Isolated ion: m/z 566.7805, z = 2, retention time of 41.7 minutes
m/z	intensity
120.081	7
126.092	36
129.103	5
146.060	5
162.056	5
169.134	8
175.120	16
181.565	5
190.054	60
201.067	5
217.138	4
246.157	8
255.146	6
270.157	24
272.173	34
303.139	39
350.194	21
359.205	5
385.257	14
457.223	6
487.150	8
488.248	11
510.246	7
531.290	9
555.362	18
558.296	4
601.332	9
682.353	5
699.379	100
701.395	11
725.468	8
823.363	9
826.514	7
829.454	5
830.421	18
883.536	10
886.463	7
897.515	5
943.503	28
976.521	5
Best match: (ac)-M(ox)LMPK(ac)QER
Match confidence: 99%
Close rivals: none close
Formula: C47H81N13O15S2 | Calculated mass: 1131.5417 Da | Mass error: +4.2 ppm | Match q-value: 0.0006 | Protein match: Small ribosomal subunit protein eS10B (RPS10B, P46784)
Ion assignments:
ion	m/z
imm(K(ac)-NH3)	126.092
y1	175.120
b1	190.054
b2	303.139
y5++	350.194
y5-NH3	682.353
y5	699.379
y6	830.421
y7	943.503

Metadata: The origin of the sample is Saccharomyces cerevisiae. Experimental condition: material: cells; medium: medium lacking leucine and uracil. Digestion: trypsin. Spectra were recorded on Orbitrap Eclipse using HCD fragmentation.